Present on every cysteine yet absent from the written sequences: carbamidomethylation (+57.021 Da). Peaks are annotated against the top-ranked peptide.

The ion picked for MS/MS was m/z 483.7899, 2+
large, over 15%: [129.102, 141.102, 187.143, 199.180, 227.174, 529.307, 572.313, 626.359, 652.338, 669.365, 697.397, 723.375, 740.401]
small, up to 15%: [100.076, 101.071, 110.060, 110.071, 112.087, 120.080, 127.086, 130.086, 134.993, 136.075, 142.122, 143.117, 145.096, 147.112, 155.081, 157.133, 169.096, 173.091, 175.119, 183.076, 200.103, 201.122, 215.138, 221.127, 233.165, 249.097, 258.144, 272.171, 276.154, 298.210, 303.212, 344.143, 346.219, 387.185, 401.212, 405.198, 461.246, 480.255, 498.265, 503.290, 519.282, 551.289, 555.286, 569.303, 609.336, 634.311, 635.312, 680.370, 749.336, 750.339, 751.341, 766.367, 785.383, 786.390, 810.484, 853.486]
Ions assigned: none made
Ranked matches: no confident match
Precursor neutral mass: 965.565 Da

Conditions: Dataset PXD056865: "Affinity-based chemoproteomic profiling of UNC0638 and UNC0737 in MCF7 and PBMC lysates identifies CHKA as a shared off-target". Sample from Homo sapiens. Sample conditions: strain: peripheral blood mononuclear cells; material: whole cell lysate; extract: affinity pull-down on immobilised UNC0965 (biotinylated UNC0638). The protease here was trypsin. The instrument in this experiment was Q Exactive. Charge deconvolution was applied to those fragments whose charge was readable.